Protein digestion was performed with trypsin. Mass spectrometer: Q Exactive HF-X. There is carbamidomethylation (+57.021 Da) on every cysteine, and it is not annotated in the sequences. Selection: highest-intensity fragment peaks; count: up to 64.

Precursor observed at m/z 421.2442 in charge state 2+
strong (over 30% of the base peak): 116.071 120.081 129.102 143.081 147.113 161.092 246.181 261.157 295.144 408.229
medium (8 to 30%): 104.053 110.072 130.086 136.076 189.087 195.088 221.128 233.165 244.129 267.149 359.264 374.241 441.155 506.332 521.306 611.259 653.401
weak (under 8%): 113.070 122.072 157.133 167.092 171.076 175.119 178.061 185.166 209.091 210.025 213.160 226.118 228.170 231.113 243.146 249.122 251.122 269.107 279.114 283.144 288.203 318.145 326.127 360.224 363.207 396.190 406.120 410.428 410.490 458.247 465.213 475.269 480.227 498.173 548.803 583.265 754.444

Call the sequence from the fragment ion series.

Precursor neutral mass is 840.474 Da (m/z 421.2442, charge state 2+).

The y ions, taken from the C-terminus, build up from water plus a proton (19.018):
y1 147.113: +128.095 = K
y2 246.181: +99.068 = V
y3 359.264: +113.083 = L/I
y4 506.332: +147.068 = F
y5 653.401: +147.069 = F
y6 754.444: +101.043 = T
From the last y ion to the whole peptide (MH+): 87.04 = S

STFFLVK matches; calculated mass 840.475 Da. Telling L from I takes more than these masses.

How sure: confident
Marked peaks:
120.081 → F immonium
129.102 → y1-18
130.086 → y1-17
147.113 → y1
161.092 → a2
171.076 → b2-18
189.087 → b2
228.170 → y2-18
246.181 → y2
318.145 → b3-18
359.264 → y3
396.190 → int(TFF)
408.229 → int(FFL)
465.213 → b4-18
506.332 → y4
653.401 → y5
754.444 → y6